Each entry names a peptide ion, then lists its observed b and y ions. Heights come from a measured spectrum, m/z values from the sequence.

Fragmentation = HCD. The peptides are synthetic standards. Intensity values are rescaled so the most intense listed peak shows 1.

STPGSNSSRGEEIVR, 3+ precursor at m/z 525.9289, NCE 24
175.119;0.004 "y(1)"
189.087;0.154 "b(2)"
387.271;0.004 "y(3)"
516.775;0.006 "y(9)^2+"
573.797;0.006 "y(10)^2+"
617.313;0.030 "y(11)^2+"
645.823;0.117 "y(12)^2+"
694.350;1.000 "y(13)^2+"

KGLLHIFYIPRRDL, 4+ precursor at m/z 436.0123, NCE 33
132.102;0.073 "y(1)"
186.124;0.005 "b(2)"
275.179;0.045 "b(5)^2+"
299.208;0.017 "b(3)"
328.696;0.028 "y(5)^2+"
331.721;0.007 "b(6)^2+"
360.538;0.011 "y(8)^3+"
385.238;0.019 "y(6)^2+"
398.233;0.013 "y(9)^3+"
403.230;0.020 "y(3)"
405.255;0.011 "b(7)^2+"
412.292;0.065 "b(4)"
443.919;0.249 "y(10)^3+"
466.769;0.166 "y(7)^2+"
481.614;0.100 "y(11)^3+"
486.787;0.007 "b(8)^2+"
519.308;0.030 "y(12)^3+"
538.316;0.328 "y(13)^3+"
540.303;1.000 "y(8)^2+"
549.351;0.103 "b(5)"
596.846;0.584 "y(9)^2+"
656.384;0.018 "y(5)"
665.375;0.266 "y(10)^2+"
721.917;0.089 "y(11)^2+"

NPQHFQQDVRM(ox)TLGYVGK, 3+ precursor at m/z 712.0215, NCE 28
147.113;0.239 "y(1)"
204.134;0.336 "y(2)"
212.103;0.057 "b(2)"
303.203;0.147 "y(3)"
340.162;0.134 "b(3)"
477.220;0.068 "b(4)"
523.287;0.066 "y(5)"
570.316;1.000 "y(10)^2+"
624.289;0.055 "b(5)"
755.888;0.062 "y(13)^2+"
829.422;0.365 "y(14)^2+"
834.899;0.156 "b(14)^2+"
897.951;0.637 "y(15)^2+"
916.431;0.188 "b(15)^2+"
961.981;0.120 "y(16)^2+"
965.965;0.130 "b(16)^2+"
995.433;0.306 "b(8)"

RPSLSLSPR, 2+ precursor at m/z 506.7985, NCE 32
175.119;0.325 "y(1)"
254.161;0.049 "b(2)"
272.172;0.152 "y(2)"
280.164;0.020 "y(5)^2+"
341.193;0.030 "b(3)"
359.204;0.048 "y(3)"
371.216;0.031 "b(7)^2+"
419.743;0.019 "b(8)^2+"
428.748;0.237 "y(8)^2+"
454.277;0.029 "b(4)"
472.288;0.045 "y(4)"
541.309;0.091 "b(5)"
559.320;0.112 "y(5)"
654.393;0.195 "b(6)"
672.404;0.089 "y(6)"
741.425;0.646 "b(7)"
759.436;0.183 "y(7)"
838.478;0.084 "b(8)"
856.489;1.000 "y(8)"

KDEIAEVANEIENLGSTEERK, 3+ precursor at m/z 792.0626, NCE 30
147.113;0.103 "y(1)"
244.129;0.052 "b(2)"
303.214;0.078 "y(2)"
373.172;0.028 "b(3)"
403.704;0.128 "y(7)^2+"
432.257;0.122 "y(3)"
460.246;0.066 "y(8)^2+"
517.267;0.095 "y(9)^2+"
550.267;0.173 "b(10)^2+"
557.293;0.097 "b(5)"
561.299;0.061 "y(4)"
581.789;0.093 "y(10)^2+"
606.809;0.027 "b(11)^2+"
638.331;0.070 "y(11)^2+"
662.347;0.127 "y(5)"
671.330;0.057 "b(12)^2+"
686.336;0.164 "b(6)"
728.352;0.067 "b(13)^2+"
749.379;0.244 "y(6)"
759.873;0.114 "y(13)^2+"
784.894;0.045 "b(14)^2+"
785.404;0.238 "b(7)"
795.392;0.228 "y(14)^2+"
806.400;1.000 "y(7)"
844.926;0.177 "y(15)^2+"
856.441;0.115 "b(8)"
909.447;0.208 "y(16)^2+"
919.484;0.183 "y(8)"
944.966;0.229 "y(17)^2+"
970.484;0.115 "b(9)"
1033.527;0.337 "y(9)"
1099.527;0.260 "b(10)"
1162.570;0.315 "y(10)"
1212.611;0.073 "b(11)"
1275.654;0.113 "y(11)"
1341.653;0.067 "b(12)"

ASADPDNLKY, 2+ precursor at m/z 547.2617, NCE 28
159.076;0.948 "b(2)"
182.081;0.200 "y(1)"
230.114;0.054 "b(3)"
310.176;0.266 "y(2)"
345.140;0.558 "b(4)"
375.195;0.626 "y(6)^2+"
423.260;0.049 "y(3)"
432.709;0.132 "y(7)^2+"
456.725;0.009 "b(9)^2+"
468.227;0.034 "y(8)^2+"
511.743;0.076 "y(9)^2+"
537.303;0.070 "y(4)"
557.220;0.006 "b(6)"
652.330;0.039 "y(5)"
671.263;0.018 "b(7)"
749.383;1.000 "y(6)"
784.347;0.073 "b(8)"
864.410;0.297 "y(7)"
912.442;0.013 "b(9)"
935.447;0.327 "y(8)"
1022.479;0.095 "y(9)"

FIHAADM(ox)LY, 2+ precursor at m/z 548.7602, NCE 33
182.081;0.933 "y(1)"
295.165;0.191 "y(2)"
328.164;0.037 "b(6)^2+"
398.219;0.336 "b(3)"
401.681;0.180 "b(7)^2+"
469.256;0.241 "b(4)"
540.293;0.138 "b(5)"
655.320;0.626 "b(6)"
802.355;1.000 "b(7)"
915.439;0.210 "b(8)"

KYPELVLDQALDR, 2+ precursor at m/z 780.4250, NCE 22
175.119;0.100 "y(1)"
290.146;0.031 "y(2)"
292.166;0.451 "b(2)"
389.218;0.014 "b(3)"
403.230;0.016 "y(3)"
474.267;0.022 "y(4)"
518.261;0.031 "b(4)"
602.326;0.175 "y(5)"
631.345;0.060 "b(5)"
634.846;1.000 "y(11)^2+"
716.378;0.688 "y(12)^2+"
717.353;0.112 "y(6)"
730.413;0.075 "b(6)"
830.437;0.189 "y(7)"
843.497;0.053 "b(7)"
929.505;0.123 "y(8)"
958.524;0.097 "b(8)"
1042.589;0.071 "y(9)"
1171.632;0.032 "y(10)"
1268.684;0.669 "y(11)"
1385.731;0.044 "b(12)"
1431.748;0.067 "y(12)"